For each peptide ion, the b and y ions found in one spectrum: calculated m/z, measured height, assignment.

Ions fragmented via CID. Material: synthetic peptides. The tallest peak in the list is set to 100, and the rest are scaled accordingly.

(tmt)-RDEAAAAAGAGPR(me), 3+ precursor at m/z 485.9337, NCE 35
251.1528, 4 <b2^2+>
315.6741, 3 <b3^2+>
343.2088, 2 <y3>
351.1926, 2 <b4^2+>
386.2713, 100 <b1>
386.7112, 6 <b5^2+>
414.2459, 3 <y4>
422.2297, 6 <b6^2+>
457.7483, 10 <b7^2+>
471.2674, 10 <y5>
493.2668, 2 <b8^2+>
521.7776, 4 <b9^2+>
542.3045, 4 <y6>
557.2961, 2 <b10^2+>
585.8069, 4 <b11^2+>
613.3416, 3 <y7>
684.3787, 2 <y8>
755.4158, 2 <y9>
772.4151, 5 <b5>
826.4530, 2 <y10>
843.4522, 2 <b6>

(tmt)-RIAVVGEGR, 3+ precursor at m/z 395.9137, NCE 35
175.1190, 18 <y1>
193.6393, 11 <b1^2+>
209.6059, 1 <y4^2+>
232.1404, 49 <y2>
250.1813, 4 <b2^2+>
259.1401, 3 <y5^2+>
285.6999, 11 <b3^2+>
308.6743, 2 <y6^2+>
335.2341, 10 <b4^2+>
344.1928, 9 <y7^2+>
361.1830, 10 <y3>
384.7683, 59 <b5^2+>
386.2713, 100 <b1>
400.7349, 3 <y8^2+>
413.2790, 18 <b6^2+>
418.2045, 29 <y4>
477.8003, 97 <b7^2+>
499.3554, 4 <b2>
506.3111, 41 <b8^2+>
517.2729, 26 <y5>
570.3925, 3 <b3>
616.3413, 5 <y6>
669.4609, 3 <b4>
687.3784, 4 <y7>
800.4625, 2 <y8>
825.5508, 1 <b6>

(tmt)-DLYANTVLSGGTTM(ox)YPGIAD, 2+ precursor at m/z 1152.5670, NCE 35
345.1971, 1 <b1>
458.2812, 5 <b2>
472.2402, 42 <y5>
621.3445, 10 <b3>
635.3035, 30 <y6>
692.3817, 16 <b4>
782.3389, 10 <y7>
806.4246, 10 <b5>
883.3866, 12 <y8>
907.4723, 21 <b6>
984.4343, 9 <y9>
1006.5406, 78 <b7>
1041.4557, 43 <y10>
1098.4772, 30 <y11>
1119.6248, 100 <b8>
1185.5093, 44 <y12>
1206.6567, 35 <b9>
1263.6782, 17 <b10>
1298.5933, 46 <y13>
1320.6997, 8 <b11>
1397.6617, 6 <y14>
1421.7474, 18 <b12>
1498.7094, 3 <y15>
1522.7950, 10 <b13>
1612.7523, 6 <y16>
1669.8304, 34 <b14>
1683.7894, 4 <y17>
1832.8938, 54 <b15>
1846.8528, 3 <y18>
1986.9680, 2 <b17>